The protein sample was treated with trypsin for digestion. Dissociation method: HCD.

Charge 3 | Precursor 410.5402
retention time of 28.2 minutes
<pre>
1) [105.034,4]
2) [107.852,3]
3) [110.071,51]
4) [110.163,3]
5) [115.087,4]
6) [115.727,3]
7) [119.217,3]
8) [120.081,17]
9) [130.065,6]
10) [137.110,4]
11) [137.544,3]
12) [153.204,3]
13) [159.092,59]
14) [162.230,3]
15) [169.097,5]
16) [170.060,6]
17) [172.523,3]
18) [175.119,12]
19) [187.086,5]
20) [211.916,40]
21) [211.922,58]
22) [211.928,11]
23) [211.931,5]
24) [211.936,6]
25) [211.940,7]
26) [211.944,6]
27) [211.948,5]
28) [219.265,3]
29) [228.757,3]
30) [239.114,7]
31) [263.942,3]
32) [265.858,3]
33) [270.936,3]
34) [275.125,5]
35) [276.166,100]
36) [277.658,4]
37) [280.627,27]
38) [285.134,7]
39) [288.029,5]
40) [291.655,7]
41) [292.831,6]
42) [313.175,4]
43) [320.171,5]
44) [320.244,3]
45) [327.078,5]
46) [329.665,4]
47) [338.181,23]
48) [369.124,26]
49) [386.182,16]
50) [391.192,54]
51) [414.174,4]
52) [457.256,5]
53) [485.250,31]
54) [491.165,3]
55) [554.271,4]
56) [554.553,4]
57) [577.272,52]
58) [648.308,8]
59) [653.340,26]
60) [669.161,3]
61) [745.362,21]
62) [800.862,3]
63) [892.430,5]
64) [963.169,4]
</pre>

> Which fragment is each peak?
m/z 175.119: y1
m/z 276.166: y2
m/z 391.192: y3
m/z 577.272: y4
m/z 648.308: y5
m/z 745.362: y6
m/z 892.430: y7
m/z 338.181: b3
m/z 485.250: b4
m/z 291.655: b5^2
m/z 653.340: b6
m/z 280.627: y4-NH3^2
m/z 320.171: b3-H2O
m/z 457.256: a4
m/z 169.097: int PA
m/z 239.114: int TH
m/z 285.134: int HF
m/z 386.182: int THF
m/z 110.071: imm H
m/z 120.081: imm F
m/z 159.092: imm W

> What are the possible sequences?
VTHFPAWDTR
ID confidence: 99%